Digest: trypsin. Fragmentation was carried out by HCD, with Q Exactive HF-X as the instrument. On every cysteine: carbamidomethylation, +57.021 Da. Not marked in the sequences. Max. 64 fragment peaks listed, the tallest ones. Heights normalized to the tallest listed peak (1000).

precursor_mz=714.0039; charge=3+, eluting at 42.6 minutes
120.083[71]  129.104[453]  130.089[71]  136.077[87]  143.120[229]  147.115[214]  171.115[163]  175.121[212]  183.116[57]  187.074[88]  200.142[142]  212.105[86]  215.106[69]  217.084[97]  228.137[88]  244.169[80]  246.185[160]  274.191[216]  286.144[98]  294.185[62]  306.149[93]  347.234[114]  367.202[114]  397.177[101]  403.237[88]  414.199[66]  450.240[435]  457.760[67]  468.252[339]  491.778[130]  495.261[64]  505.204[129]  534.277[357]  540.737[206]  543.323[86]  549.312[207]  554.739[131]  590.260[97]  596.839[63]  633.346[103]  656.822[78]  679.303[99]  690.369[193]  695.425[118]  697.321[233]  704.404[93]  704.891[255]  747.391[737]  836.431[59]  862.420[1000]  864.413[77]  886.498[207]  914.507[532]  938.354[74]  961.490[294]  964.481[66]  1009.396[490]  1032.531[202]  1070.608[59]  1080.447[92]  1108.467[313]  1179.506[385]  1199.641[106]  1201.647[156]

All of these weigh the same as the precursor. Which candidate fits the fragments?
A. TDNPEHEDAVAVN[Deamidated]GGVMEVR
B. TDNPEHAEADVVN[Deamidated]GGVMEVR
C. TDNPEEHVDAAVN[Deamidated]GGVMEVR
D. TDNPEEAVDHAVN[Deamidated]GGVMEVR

The answer is TDNPEHEDAVAVN[Deamidated]GGVMEVR, option A.

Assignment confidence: 99%
Marked peaks: 143.12 (AV-CO internal), 171.12 (AV internal), 175.12 (y1), 187.07 (DA internal), 212.11 (NP internal), 215.11 (VN[Deamidated] internal), 217.08 (b2), 274.19 (y2), 286.14 (DAV internal), 403.24 (y3), 505.20 (b9(2+)), 534.28 (y4), 554.74 (b10(2+)), 590.26 (b11(2+)), 633.35 (y5), 690.37 (y6), 747.39 (y7), 862.42 (y8), 938.35 (b8), 961.49 (y9), 1009.40 (b9), 1032.53 (y10), 1108.47 (b10), 1179.51 (b11)